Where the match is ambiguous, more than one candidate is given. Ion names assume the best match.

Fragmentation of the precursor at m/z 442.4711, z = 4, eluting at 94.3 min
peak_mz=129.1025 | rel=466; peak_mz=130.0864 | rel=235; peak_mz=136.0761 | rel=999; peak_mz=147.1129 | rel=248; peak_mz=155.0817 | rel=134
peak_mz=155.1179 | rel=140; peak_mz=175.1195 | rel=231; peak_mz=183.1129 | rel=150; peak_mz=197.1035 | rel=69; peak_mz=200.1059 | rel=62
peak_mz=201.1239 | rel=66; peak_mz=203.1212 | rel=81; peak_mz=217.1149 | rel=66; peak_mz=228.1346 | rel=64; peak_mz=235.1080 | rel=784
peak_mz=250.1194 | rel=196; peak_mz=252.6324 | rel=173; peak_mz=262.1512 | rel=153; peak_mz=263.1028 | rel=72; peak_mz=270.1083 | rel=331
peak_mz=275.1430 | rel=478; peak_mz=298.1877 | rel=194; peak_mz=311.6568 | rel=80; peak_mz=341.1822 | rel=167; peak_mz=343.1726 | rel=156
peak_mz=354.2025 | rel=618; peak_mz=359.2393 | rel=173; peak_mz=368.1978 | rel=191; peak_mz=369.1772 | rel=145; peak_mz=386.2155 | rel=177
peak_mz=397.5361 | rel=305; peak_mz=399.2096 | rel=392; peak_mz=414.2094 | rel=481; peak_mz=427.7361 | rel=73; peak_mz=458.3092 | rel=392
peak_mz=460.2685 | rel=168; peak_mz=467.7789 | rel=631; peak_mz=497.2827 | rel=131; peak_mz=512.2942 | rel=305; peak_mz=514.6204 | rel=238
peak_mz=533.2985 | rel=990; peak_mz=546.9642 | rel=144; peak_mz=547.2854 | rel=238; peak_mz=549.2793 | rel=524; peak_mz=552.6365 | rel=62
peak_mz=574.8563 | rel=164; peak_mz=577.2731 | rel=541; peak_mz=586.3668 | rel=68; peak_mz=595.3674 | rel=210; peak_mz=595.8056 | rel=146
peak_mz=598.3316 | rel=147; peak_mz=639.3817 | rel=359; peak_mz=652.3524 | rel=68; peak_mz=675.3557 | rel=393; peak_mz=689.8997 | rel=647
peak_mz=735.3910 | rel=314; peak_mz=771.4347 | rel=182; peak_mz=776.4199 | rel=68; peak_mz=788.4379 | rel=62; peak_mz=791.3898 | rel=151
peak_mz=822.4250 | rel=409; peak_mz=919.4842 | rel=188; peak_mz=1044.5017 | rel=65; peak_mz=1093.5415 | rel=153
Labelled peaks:
136.0761,imm Y
175.1195,y1+
197.1035,b2-NH3+
200.1059,y3++
262.1512,y2+
270.1083,internal PGD
343.1726,b3+
369.1772,internal PGDV
386.2155,a4+
397.5361,y10+++
399.2096,y3+
414.2094,b4+
512.2942,y4+
549.2793,a5+
577.2731,b5+
595.8056,y10++
675.3557,y5+
822.4250,y6+
1093.5415,y9+
Match: GREAYPGDVFYLHSR
How sure: 0.99
Close rivals: nothing close
Molecular formula: C80H115N23O23; Calculated monoisotopic mass: 1765.8536 Da; Precursor error: +0.9 ppm; Share of listed intensity explained: 36%; Protein match: ATP synthase F(1) complex subunit alpha, mitochondrial (Atp5f1a, Q03265); Protein's organism: Mus musculus; Specificity: one end was not made by the enzyme; Residues whose order the peaks leave open: G1-E3, G7-V9

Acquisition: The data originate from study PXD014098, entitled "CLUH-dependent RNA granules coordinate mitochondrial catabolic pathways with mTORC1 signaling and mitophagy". The sample was sourced from Mus musculus. The sample: material: primary hepatocytes; genotype: liver-specific Cluh knockout. Proteins were digested with trypsin. Instrument used: Q Exactive. Fragmentation used: HCD.